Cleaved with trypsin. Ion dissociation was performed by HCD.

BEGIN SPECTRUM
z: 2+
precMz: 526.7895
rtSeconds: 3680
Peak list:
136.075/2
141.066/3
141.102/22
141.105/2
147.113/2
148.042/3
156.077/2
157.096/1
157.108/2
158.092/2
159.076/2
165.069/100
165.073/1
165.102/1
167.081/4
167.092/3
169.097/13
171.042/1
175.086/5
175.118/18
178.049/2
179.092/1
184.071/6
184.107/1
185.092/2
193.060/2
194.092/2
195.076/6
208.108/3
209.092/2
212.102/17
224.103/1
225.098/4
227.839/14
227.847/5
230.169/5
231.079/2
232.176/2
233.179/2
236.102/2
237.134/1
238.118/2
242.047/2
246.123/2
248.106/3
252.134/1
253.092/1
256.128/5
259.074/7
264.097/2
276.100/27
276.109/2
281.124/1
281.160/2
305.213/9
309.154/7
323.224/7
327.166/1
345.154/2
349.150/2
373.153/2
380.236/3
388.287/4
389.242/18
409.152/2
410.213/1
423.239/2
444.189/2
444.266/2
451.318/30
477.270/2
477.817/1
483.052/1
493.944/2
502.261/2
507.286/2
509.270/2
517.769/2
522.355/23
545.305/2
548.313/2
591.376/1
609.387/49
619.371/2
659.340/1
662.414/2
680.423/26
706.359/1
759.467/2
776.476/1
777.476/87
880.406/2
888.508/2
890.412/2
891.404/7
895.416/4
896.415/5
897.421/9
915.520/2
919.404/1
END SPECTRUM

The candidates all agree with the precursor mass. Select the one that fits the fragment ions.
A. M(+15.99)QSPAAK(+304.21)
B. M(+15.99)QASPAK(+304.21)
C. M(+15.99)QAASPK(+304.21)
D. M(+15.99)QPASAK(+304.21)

M(+15.99)QPASAK(+304.21), choice D. b and y ions matched in the spectrum: 5 for A, 5 for B, 4 for C and 9 for D.

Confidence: almost certain, 98%
Assignments:
ion	m/z
int AS-H2O	141.066
int PA-CO	141.102
int AS	159.076
int PA	169.097
b2-CH4SO	212.102
int PAS-H2O	238.118
a2	248.106
int PAS	256.128
b2-NH3	259.074
b2	276.100
tag ion	305.213
b3-CH4SO	309.154
int PASA	327.166
a3	345.154
b3	373.153
y5-H2O 2+	380.236
y5 2+	389.242
b4	444.189
y6-H2O 2+	444.266
y1	451.318
y2	522.355
y3-H2O	591.376
y3	609.387
y4-H2O	662.414
y4	680.423
y5-H2O	759.467
y5	777.476
y6-NH3	888.508